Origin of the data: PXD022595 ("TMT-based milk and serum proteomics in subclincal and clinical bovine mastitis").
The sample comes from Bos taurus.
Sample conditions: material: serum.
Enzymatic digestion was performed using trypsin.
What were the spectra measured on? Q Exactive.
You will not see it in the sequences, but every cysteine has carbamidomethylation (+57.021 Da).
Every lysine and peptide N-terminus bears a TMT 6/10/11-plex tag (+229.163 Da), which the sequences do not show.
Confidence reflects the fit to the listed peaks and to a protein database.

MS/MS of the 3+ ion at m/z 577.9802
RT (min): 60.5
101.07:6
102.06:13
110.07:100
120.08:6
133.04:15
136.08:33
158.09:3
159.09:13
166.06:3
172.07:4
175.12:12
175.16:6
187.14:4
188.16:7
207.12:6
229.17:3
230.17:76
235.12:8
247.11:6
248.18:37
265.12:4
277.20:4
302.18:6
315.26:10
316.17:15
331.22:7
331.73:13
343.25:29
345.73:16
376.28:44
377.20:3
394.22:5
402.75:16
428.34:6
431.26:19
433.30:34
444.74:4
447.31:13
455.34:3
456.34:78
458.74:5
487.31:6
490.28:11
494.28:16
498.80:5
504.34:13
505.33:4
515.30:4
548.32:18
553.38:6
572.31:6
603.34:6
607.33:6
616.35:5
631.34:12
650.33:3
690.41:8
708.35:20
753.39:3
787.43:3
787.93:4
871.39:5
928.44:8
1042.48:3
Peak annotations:
- 110.07: immonium H
- 133.04: immonium C(cam)
- 136.08: immonium Y
- 172.07: NG internal
- 207.12: PH-CO internal
- 230.17: whole tag
- 235.12: PH internal
- 315.26: a1
- 343.25: b1
- 345.73: b4++
- 376.28: y1
- 402.75: b5++
- 428.34: a2
- 431.26: b6++
- 433.30: y2
- 456.34: b2
- 548.32: y3
- 572.31: parent-NH3+++
- 708.35: y4
- 928.44: y6
- 1042.48: y7
Hits:
1. LIPHNGYCDGK (0.99)
Calculated mass: 1730.9180 Da
Precursor error: +0.5 ppm
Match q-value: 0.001
From protein: Retinol-binding protein 4 (RBP4, P18902)
Order taken from the database: P3-H4